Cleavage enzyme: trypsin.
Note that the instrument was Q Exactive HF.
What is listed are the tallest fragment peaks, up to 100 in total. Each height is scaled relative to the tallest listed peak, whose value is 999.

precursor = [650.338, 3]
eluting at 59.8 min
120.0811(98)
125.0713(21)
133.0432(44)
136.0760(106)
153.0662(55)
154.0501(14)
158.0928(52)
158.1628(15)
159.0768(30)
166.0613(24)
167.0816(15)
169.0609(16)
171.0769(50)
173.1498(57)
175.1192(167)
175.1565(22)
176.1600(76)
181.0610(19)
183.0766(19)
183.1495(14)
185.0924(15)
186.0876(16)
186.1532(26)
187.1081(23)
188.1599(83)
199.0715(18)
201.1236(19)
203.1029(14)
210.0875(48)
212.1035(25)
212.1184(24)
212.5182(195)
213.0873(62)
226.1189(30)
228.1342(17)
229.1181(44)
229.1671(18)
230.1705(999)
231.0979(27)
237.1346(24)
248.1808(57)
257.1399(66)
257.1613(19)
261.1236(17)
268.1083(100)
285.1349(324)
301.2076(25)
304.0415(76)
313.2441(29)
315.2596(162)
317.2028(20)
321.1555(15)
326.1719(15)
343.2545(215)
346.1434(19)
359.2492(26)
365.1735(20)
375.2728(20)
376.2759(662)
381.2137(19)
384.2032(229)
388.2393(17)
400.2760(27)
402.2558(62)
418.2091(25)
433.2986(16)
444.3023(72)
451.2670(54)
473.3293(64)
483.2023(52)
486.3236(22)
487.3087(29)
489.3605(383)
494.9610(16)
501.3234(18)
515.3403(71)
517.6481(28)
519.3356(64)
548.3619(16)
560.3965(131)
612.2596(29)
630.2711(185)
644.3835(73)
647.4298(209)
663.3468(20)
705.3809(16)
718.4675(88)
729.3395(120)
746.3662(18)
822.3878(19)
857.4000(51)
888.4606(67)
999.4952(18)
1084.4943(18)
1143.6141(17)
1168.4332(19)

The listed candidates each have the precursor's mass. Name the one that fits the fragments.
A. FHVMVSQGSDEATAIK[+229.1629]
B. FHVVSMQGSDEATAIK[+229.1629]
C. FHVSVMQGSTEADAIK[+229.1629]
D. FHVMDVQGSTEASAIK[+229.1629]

D - FHVMDVQGSTEASAIK[+229.1629]. Matched b and y ions: 5 for A, 5 for B, 5 for C and 11 for D.

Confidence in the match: 99%
Fragment ions: 376.2759 [y1 +K[+229.1629]], 489.3605 [y2 +I], 560.3965 [y3 +A], 647.4298 [y4 +S], 718.4675 [y5 +A], 285.1349 [b2 +FH], 384.2032 [b3 +V], 630.2711 [b5 +MD], 729.3395 [b6 +V], 365.1735 [b6^2], 857.4000 [b7 +Q], 359.2492 [y1-17], 612.2596 [b5-18], 1084.4943 [b10-18], 257.1399 [a2], 346.1434 [int. VMD], 483.2023 [int. HVMD], 120.0811 [Imm-F], 230.1705 [intact tag]